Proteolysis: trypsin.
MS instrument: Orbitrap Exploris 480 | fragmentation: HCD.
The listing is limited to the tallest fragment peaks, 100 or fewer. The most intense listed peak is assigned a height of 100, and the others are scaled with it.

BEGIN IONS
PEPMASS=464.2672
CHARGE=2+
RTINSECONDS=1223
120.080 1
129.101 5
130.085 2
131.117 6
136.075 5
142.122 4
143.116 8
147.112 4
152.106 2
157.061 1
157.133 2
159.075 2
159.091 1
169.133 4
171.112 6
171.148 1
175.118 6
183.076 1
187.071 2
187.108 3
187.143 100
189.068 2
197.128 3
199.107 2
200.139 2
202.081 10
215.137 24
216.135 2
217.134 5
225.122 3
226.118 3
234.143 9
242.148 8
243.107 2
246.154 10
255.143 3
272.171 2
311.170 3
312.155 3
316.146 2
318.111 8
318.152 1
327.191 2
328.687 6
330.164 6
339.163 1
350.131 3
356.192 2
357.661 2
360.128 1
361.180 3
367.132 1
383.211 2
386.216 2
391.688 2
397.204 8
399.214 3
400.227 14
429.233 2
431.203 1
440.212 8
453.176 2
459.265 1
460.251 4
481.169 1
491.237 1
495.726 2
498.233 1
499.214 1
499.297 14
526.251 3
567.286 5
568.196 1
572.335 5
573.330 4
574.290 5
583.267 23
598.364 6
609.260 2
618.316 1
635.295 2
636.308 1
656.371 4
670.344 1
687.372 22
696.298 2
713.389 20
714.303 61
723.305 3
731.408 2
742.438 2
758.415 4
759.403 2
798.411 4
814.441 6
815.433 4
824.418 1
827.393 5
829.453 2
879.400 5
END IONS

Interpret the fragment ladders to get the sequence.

A precursor at m/z 464.2672 with charge 2+ means a neutral mass of 926.520 Da.

y series, C-terminal end first, starting from the mass of water plus a proton (19.018):
y1 175.118: +156.100 = R
y2 272.171: +97.053 = P
y? 400.227: +128.056 = possibly Q, or A + G (order not shown)
y? 499.297: +99.070 = V
y? 598.364: +99.067 = V
y? 713.389: +115.025 = D
y? 814.441: +101.052 = T
From the final y ion to the whole peptide (MH+): 113.09 = L/I

b series (read from the N-terminus; start 1.007, a proton):
b2 215.137: +214.130 = possibly L/I + T (order not shown)
b3 330.164: +115.027 = D
b4 429.233: +99.069 = V

These steps get as far as LTDVV[128.056]PR, leaving the gaps open. Each L may be isoleucine.

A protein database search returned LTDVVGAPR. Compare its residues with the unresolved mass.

The gap of 128.056 is GA, calculated 128.059.
Whole peptide: calculated 926.519 Da, measured 926.520.

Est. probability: 0.99
What each peak is: 175.118 [y1], 187.143 [a2], 197.128 [b2-H2O], 215.137 [b2], 226.118 [internal-GAP], 255.143 [y2-NH3], 272.171 [y2], 312.155 [b3-H2O], 330.164 [b3], 399.214 [y8-NH3 2+], 400.227 [y4], 429.233 [b4], 499.297 [y5], 598.364 [y6], 713.389 [y7], 814.441 [y8]